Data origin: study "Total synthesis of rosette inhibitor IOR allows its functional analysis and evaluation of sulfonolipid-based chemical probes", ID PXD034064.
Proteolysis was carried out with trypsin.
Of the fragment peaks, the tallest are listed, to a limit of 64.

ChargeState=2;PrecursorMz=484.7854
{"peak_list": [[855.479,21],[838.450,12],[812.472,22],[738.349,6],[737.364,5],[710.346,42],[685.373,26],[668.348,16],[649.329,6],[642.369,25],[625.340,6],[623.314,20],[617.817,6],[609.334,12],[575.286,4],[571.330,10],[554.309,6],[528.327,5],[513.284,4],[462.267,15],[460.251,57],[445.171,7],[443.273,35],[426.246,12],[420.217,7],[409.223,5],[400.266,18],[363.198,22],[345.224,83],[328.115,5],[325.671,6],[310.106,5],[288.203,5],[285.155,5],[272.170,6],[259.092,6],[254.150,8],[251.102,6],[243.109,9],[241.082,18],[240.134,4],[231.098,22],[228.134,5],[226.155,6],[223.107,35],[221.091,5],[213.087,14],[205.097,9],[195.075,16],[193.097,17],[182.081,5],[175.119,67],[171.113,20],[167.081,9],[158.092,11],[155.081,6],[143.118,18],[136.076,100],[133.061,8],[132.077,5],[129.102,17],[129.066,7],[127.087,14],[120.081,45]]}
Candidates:
* IGINQPK(+43.01)R (fairly high, 90%)
Theoretical neutral mass: 967.5563 Da
Precursor error: -0.1 ppm
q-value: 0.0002
Species: Salpingoeca rosetta
Measured neutral mass: 967.556 Da
Order taken from the database: P6-K7
Fragment matches: a2 (143.118); y1-NH3 (158.092); b2 (171.113); y1 (175.119); GIN internal (285.155); y3-NH3 (426.246); y3 (443.273); y4-NH3 (554.309); y4 (571.330); y5-NH3 (668.348); y5 (685.373); y7-NH3 (838.450); y7 (855.479)